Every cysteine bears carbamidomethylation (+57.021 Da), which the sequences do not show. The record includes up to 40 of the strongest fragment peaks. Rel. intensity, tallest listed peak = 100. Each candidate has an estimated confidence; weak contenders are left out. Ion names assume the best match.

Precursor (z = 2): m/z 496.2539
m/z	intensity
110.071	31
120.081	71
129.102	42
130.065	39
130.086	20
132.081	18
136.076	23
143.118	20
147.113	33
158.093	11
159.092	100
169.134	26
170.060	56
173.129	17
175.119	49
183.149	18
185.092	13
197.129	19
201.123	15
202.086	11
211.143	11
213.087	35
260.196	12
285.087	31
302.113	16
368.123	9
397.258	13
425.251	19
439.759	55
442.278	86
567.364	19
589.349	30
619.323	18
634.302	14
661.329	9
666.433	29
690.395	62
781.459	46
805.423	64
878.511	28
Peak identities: y1 = 175.119, y4 = 442.278, y5 = 589.349, y6 = 690.395, y7 = 805.423, b2 = 302.113, y1-NH3 = 158.093, y4-NH3 = 425.251, internal PL-CO = 183.149, internal PL = 211.143, imm F = 120.081, imm W = 159.092
Ranked matches:
- WDTFPLGR (99%)
Modified residues: none
Calculated mass: 990.4923 Da
Mass error: +0.9 ppm
Matched intensity: 43%
Bond coverage: 5 of 7
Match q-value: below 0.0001
Source protein: Ribosomal biogenesis protein LAS1L (LAS1L, Q9Y4W2)
Residues: 647-654

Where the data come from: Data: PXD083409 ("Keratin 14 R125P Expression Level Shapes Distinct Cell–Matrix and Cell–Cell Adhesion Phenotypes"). The analysed material came from Homo sapiens. Cells grown 72 h, crosslinked with DTBP, lysed in RIPA, cell bodies washed off, adhesion complexes scraped, acetone-precipitated, in-gel trypsin digested; nanoLC-MS/MS (UltiMate 3000, Q Exactive HF, 60 min gradient), Mascot/Scaffold spectral counting. Recorded for this sample: material: integrin adhesion complexes from keratinocytes; time: 72 h culture; extract: DTBP-crosslinked integrin adhesion complex isolation, in-gel trypsin digestion. Peptides were produced with trypsin as the protease. The spectra were recorded on Q Exactive HF.